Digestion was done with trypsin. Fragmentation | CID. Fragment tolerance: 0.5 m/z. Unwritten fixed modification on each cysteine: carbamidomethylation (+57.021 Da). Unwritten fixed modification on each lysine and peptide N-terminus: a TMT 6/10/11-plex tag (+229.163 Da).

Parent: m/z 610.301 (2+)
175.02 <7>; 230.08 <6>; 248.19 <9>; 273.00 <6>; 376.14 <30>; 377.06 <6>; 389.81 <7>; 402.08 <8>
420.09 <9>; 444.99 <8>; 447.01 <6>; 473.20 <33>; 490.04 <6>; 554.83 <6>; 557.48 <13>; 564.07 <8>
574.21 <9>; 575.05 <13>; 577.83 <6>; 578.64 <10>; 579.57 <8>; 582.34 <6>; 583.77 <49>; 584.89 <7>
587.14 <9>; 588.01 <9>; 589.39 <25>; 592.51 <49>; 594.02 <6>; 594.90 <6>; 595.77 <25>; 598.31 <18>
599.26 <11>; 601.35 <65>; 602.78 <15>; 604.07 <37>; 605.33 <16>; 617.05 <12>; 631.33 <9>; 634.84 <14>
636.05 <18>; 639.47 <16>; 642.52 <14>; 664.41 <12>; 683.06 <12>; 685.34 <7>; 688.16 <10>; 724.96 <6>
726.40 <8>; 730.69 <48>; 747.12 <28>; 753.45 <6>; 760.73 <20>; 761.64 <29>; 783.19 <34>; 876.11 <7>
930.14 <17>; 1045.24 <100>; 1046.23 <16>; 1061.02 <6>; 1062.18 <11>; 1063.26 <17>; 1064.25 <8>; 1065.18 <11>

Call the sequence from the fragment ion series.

The precursor at m/z 610.301, charge 2+, has a neutral mass of 1218.587 Da.

The y-ion series, read from the C-terminus, with a start of 19.018 (water plus a proton):
y1 175.02: +156.00 = R
y? 747.12: +572.10 = a stretch that the mass alone does not identify
y? 876.11: +128.99 = E
From the end of the y ladder to the whole peptide (MH+): 343.48 = N with the terminal +229.16

b ions read from the N-terminal end; the starting point is a proton (1.007):
b2 473.20: +472.19 = tentatively D + Q, or E + N, or G + W, or R + S, after taking off the terminal +229.16, order unknown
b3 636.05: +162.85 = Y
b4 783.19: +147.14 = F
b5 930.14: +146.95 = F
b6 1045.24: +115.10 = D
Going from the last b ion to the whole peptide (MH+ minus water): 156.34 = R

Answer: the peptide is NEYFFDR, with calculated mass 1218.587 Da.

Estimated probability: 99%
Explained peaks: 175.02 y1, 273.00 y2-NH3, 444.99 a2, 473.20 b2, 601.35 precursor-H2O++, 636.05 b3, 747.12 y5, 783.19 b4, 876.11 y6, 930.14 b5, 1045.24 b6, 1046.23 b6 isotope